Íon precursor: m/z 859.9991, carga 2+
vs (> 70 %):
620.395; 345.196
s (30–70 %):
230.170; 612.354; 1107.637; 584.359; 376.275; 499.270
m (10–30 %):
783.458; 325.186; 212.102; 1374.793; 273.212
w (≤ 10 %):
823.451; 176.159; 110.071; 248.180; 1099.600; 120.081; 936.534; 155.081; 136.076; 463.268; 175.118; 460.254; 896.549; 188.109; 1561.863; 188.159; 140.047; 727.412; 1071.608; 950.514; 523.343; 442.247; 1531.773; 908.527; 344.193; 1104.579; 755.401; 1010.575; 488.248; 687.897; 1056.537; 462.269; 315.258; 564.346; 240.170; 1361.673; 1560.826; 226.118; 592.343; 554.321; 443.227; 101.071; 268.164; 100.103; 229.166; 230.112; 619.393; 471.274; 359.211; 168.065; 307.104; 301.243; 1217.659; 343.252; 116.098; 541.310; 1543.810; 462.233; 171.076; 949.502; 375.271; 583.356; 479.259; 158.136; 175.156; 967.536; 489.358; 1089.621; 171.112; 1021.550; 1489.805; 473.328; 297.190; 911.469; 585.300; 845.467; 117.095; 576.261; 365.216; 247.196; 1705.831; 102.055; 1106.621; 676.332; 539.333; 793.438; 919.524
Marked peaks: {"376.275": "y1", "523.343": "y2", "620.395": "y3", "783.458": "y4", "896.549": "y5", "1010.575": "y6", "1107.637": "y7", "554.321": "y7++", "1374.793": "y10", "687.897": "y10++", "345.196": "b1", "442.247": "b2", "499.270": "b3", "612.354": "b4", "823.451": "b6", "936.534": "b7", "1099.600": "b8", "471.274": "a3", "584.359": "a4", "1071.608": "a8", "155.081": "internal-PG", "171.112": "internal-GI", "212.102": "internal-PN", "268.164": "internal-PGI", "325.186": "internal-IPN", "365.216": "internal-PGIP", "479.259": "internal-PGIPN", "488.248": "internal-PNLY", "585.300": "internal-PNLYP", "592.343": "internal-PGIPNL", "120.081": "immonium F", "136.076": "immonium Y", "230.170": "intact tag"}
Assignment: (tmt)-DPGIPNLYPFK(tmt) (99%)
Modified residues: a TMT 6/10/11-plex tag on the N-terminus and a TMT 6/10/11-plex tag on K11; Molecular formula: C77[13C]8H129N15[15N]2O20; Calculated monoisotopic mass: 1717.9809 Da; Mass error: +1.6 ppm; Share of listed intensity explained: 76%; Bond coverage: 10 of 10; Species: Nematostella vectensis; Observed mass: 1717.984 Da

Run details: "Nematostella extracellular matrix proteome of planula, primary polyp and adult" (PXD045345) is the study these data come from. The sample originates from Nematostella vectensis. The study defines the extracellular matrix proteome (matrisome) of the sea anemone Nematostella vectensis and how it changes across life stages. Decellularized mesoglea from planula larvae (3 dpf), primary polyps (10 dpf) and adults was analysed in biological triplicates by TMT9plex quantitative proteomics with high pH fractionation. Sample conditions: material: decellularized mesoglea (extracellular matrix). Peptides were produced with trypsin as the protease. Spectra from Q Exactive.